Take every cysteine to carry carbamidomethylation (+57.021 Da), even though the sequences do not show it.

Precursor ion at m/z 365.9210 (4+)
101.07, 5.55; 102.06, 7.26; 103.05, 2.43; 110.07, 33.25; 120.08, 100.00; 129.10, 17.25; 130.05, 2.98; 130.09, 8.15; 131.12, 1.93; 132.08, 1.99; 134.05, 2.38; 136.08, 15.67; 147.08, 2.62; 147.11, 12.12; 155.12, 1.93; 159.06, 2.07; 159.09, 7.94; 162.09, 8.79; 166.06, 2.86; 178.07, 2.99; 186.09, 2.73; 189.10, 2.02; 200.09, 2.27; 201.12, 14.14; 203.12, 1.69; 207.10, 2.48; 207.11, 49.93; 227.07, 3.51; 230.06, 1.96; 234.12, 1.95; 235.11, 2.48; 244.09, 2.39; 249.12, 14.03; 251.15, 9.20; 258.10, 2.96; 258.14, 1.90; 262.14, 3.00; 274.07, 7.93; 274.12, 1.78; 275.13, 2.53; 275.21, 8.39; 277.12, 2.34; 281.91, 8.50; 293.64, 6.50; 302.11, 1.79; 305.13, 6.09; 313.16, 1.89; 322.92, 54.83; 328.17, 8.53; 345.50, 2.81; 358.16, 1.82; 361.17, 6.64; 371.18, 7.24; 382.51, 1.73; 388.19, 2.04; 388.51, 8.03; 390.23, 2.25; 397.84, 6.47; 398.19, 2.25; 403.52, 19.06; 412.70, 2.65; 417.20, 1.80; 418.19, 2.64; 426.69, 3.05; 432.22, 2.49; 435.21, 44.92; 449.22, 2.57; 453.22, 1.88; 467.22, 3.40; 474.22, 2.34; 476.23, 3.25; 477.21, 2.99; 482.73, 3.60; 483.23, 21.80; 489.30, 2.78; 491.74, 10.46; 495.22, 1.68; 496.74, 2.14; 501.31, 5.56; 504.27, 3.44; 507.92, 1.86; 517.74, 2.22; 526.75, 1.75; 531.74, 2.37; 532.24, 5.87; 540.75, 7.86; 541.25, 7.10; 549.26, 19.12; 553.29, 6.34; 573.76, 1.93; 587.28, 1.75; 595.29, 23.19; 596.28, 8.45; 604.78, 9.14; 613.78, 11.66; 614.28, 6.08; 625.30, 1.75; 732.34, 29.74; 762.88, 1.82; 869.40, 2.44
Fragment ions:
ion	m/z
y1	147.08
y3	432.22
y4	595.29
y5	732.34
y6	869.40
y6(2+)	435.21
y7(2+)	491.74
y7(3+)	328.17
y8(2+)	549.26
y9(2+)	613.78
b2	235.11
y1-17	130.05
y5-17(2+)	358.16
y6-17(2+)	426.69
y8-17(2+)	540.75
y9-18(2+)	604.78
a2	207.11
internal-FE-28	249.12
internal-IH	251.15
internal-HH	275.13
internal-FE	277.12
internal-YRE	449.22
internal-EDIH	495.22
imm(Q)	101.07
imm(E)	102.06
imm(H)	110.07
imm(F)	120.08
imm(Y)	136.08
First choice: SFEDIHHYREQ (confidence 99%)
Species: Homo sapiens
Measured neutral mass: 1459.655 Da

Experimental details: The sample under study is from Homo sapiens. The sample: material: colorectal tissue, microdissected cells (FFPE); clinical group: adenoma. Frag. method: HCD.